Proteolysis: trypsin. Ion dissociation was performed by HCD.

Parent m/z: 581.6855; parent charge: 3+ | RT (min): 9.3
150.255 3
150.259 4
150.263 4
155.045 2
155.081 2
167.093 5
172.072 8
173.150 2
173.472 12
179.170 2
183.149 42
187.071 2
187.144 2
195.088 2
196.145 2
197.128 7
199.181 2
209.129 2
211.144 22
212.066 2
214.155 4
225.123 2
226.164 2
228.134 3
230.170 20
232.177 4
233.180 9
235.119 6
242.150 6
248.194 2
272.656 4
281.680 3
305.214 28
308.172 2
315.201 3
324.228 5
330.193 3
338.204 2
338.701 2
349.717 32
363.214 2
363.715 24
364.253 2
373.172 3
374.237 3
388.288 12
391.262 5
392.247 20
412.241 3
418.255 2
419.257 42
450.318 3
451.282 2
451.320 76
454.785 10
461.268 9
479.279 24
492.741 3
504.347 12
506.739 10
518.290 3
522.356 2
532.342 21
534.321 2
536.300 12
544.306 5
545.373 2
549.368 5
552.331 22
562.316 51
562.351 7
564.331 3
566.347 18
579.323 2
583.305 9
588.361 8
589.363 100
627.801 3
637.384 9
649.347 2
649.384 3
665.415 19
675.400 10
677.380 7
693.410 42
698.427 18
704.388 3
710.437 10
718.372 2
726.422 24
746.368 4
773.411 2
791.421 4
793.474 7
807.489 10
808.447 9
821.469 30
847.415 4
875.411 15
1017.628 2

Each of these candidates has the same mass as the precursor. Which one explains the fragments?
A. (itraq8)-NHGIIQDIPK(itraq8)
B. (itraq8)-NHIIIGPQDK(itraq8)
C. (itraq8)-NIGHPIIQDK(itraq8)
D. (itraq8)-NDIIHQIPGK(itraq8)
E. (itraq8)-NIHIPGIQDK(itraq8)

C, namely (itraq8)-NIGHPIIQDK(itraq8).

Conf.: 0.99
Explained peaks: y1++ = 226.16; intact tag = 305.21; internal IGH = 308.17; internal PII = 324.23; y3-H2O++ = 338.70; b4++ = 363.72; a1 = 391.26; b5++ = 412.24; b1 = 419.26; y1 = 451.32; a2 = 504.35; b2 = 532.34; y2 = 566.35; b3 = 589.36; y3-NH3 = 677.38; a4 = 698.43; b4 = 726.42; y4 = 807.49; y6 = 1017.63